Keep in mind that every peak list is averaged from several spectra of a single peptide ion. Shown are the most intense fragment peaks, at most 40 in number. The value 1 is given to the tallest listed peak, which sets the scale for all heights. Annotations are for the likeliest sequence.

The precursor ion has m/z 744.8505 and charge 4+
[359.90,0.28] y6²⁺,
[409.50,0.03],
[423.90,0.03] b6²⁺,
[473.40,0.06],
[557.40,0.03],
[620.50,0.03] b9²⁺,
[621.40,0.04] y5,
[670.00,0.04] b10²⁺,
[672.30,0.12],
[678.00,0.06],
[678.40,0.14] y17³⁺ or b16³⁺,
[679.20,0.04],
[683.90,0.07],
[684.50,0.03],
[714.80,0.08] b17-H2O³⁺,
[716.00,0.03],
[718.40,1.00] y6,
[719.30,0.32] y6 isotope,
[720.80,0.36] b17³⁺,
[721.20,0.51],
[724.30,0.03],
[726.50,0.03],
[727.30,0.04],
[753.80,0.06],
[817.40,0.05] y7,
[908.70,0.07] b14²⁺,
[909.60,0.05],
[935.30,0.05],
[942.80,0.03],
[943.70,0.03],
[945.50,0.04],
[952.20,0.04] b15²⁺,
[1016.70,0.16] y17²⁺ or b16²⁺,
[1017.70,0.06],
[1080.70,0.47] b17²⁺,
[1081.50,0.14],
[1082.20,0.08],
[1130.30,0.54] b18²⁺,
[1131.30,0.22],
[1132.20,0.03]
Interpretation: M[+15.9949]RHYEIVFM[+15.9949]VHPDQSEQVPGM[+15.9949]IER (confidence 99%)
Mods: oxidation on M1, oxidation on M9 and oxidation on M21
Bonds covered: 8 of 23
Protein: Small ribosomal subunit protein bS6 (rpsF, P02358)
Protein's organism: Escherichia coli
Stretches of unproven order: M1-I6, V7-M9, H11-Q14, E16-Q17, G20-R24

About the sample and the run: Taxon: Escherichia coli. MS/MS fragmentation: CID. Fragment m/z values are accurate only to about 0.5.